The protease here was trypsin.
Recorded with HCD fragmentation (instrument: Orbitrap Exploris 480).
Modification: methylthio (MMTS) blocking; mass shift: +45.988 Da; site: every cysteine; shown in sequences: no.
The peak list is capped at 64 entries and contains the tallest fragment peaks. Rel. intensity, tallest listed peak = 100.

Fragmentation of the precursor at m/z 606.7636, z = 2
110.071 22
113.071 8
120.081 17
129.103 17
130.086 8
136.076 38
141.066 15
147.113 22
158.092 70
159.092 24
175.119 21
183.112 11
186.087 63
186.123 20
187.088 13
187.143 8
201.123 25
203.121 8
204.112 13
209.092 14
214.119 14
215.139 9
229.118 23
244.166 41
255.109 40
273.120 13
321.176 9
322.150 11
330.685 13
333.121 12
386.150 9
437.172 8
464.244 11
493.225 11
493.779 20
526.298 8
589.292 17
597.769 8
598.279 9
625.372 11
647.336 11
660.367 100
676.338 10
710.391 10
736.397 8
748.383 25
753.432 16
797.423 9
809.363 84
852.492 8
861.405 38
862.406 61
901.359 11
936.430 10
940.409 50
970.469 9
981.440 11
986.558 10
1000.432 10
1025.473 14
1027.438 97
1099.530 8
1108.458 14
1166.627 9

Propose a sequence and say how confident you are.
NASMCPVSTTR
Assignment confidence: secure, 99%

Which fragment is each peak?
158.092 a2, 175.119 y1, 186.087 b2, 255.109 b3-18, 273.120 b3, 330.685 y6^2+, 386.150 b4-18, 464.244 y4, 660.367 y6, 809.363 y7, 940.409 y8, 1027.438 y9

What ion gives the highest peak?
You are looking at y6 at m/z 660.367, which corresponds to the last 6 residues (PVSTTR), charge 1+.

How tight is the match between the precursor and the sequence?
Expected m/z 606.7621; deviation +2.4 ppm.

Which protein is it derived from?
Caspase-7 (Casp7, A6JI19), residues 42 to 52.